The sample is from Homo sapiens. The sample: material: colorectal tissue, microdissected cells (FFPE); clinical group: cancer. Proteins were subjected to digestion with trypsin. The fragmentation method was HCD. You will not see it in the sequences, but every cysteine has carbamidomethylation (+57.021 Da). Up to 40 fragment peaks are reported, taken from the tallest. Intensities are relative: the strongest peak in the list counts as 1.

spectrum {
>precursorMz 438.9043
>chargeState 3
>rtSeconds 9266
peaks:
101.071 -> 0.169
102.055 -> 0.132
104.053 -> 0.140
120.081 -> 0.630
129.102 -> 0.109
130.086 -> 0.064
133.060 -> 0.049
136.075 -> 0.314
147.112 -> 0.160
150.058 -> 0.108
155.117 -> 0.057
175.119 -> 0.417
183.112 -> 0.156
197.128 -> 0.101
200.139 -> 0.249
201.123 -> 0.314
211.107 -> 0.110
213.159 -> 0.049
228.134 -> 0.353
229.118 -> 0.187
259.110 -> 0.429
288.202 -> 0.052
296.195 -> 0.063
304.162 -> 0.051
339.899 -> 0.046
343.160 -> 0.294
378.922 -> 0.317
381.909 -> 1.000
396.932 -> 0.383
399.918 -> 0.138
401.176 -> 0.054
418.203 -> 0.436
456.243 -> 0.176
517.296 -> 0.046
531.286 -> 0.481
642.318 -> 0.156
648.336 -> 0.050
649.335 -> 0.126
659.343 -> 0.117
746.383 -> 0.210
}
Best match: NLDLLSQLNER, firm, 99%
Calculated monoisotopic mass: 1313.6939 Da | Share of listed intensity explained: 40% | Protein: Rab5 GDP/GTP exchange factor (RABGEF1, Q9UJ41) | Protein's organism: Homo sapiens
Peak annotations: 175.119 (y1 +R), 304.162 (y2 +E), 418.203 (y3 +N), 531.286 (y4 +L), 659.343 (y5 +Q), 746.383 (y6 +S), 228.134 (b2 +NL), 343.160 (b3 +D), 456.243 (b4 +L), 401.176 (y3-NH3), 642.318 (y5-NH3), 211.107 (b2-NH3), 200.139 (a2), 101.071 (imm Q), 102.055 (imm E)